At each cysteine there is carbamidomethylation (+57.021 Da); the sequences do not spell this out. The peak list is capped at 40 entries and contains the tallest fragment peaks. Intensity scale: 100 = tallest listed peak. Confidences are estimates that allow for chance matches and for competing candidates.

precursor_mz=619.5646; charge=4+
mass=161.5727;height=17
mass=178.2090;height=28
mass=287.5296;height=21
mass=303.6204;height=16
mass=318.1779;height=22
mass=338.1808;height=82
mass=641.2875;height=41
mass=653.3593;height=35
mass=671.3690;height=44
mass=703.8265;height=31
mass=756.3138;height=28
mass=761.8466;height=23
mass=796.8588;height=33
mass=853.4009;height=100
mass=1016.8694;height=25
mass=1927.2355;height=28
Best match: EKVVNTVLADLGHETLDTSDYR, probability 90%
Modified residues: none
Precursor error: +0.2 ppm
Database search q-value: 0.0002
Residues whose order the peaks leave open: E1-T6, A9-D10, L11-L16, T18-D20, Y21-R22
Identified fragments: 853.4009 = y15++; 338.1808 = y2; 671.3690 = b6; 641.2875 = y5; 653.3593 = b6-H2O; 796.8588 = y14++; 703.8265 = y12++; 756.3138 = y6

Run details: In terms of species, the sample is from Mycolicibacterium smegmatis. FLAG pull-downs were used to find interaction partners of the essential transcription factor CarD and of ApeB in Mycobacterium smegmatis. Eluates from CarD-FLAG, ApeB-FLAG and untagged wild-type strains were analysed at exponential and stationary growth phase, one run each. Experimental condition: material: cells; genotype: wild type (untagged); time: stationary phase (24 h); medium: Middlebrook 7H9 with 0.2% glycerol and 0.05% Tween 80; extract: anti-FLAG immunoprecipitation eluate. The peptides come from proteins digested with trypsin. Measured on Orbitrap Fusion Lumos (HCD).